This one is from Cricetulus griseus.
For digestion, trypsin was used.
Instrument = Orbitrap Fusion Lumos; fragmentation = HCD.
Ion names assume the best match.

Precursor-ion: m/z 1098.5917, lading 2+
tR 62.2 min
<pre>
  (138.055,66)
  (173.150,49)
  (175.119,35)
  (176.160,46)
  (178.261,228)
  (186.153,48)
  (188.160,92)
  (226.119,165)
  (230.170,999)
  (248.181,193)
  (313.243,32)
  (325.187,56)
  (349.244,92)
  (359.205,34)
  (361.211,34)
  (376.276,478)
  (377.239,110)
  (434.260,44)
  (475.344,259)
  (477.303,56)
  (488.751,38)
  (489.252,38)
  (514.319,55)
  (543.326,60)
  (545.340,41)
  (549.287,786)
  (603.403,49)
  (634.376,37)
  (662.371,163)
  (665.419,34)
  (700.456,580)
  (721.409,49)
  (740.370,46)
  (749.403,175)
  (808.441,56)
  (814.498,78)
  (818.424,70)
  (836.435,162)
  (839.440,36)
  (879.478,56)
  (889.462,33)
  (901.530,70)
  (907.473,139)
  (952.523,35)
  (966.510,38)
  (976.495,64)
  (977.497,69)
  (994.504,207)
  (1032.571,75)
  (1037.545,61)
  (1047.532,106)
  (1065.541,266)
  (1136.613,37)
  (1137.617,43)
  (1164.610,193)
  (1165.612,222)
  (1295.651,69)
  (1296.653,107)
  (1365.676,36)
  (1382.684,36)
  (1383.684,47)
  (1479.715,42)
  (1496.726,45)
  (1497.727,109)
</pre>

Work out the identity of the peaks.
y1 376.276
y2 475.344
y3 603.403
y4 700.456
y5 814.498
y6 901.530
y7 1032.571
b1 377.239
b2 434.260
b3 549.287
b4 662.371
b5 749.403
b6 836.435
b7 907.473
b8 994.504
b9 1065.541
b10 1164.610
b11 1295.651
b12 1382.684
b13 1496.726
b6-H2O 818.424
b7-H2O 889.462
b8-H2O 976.495
b9-H2O 1047.532
a1 349.244
a4 634.376
a5 721.409
a6 808.441
a7 879.478
a8 966.510
a9 1037.545
a10 1136.613
internal PQ 226.119
internal PQV 325.187
intact tag 230.170
b8-H2O iso1 977.497
a10 iso1 1137.617
b10 iso1 1165.612
b11 iso1 1296.653
b12 iso1 1383.684

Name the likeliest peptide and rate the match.
1. [+229.1629]-FGDLSSASAVMSNPQVK[+229.1629] (confidence 99%)